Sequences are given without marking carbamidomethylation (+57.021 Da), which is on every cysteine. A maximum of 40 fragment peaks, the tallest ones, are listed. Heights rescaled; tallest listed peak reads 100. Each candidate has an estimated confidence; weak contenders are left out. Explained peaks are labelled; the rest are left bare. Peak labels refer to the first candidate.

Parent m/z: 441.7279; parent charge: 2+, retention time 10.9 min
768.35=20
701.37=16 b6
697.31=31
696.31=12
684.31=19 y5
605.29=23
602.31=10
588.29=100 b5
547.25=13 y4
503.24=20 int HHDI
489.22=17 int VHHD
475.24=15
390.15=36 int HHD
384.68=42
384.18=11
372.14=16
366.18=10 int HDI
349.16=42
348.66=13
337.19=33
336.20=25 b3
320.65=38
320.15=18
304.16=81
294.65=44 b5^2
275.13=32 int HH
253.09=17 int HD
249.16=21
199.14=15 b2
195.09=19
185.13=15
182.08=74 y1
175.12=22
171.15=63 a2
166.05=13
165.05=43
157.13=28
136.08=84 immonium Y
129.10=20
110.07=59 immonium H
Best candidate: VVHHDIY
Posterior probability: 90%
Mods: none; Theoretical neutral mass: 881.4396 Da; Species: Legionella pneumophila; Neutral mass: 881.441 Da; Order taken from the database: H4-D5

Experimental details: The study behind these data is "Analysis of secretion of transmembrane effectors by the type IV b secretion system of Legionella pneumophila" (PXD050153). The sample analysed here came from Legionella pneumophila. The digest was prepared with trypsin. MS2 spectra: HCD, acquired on Q Exactive.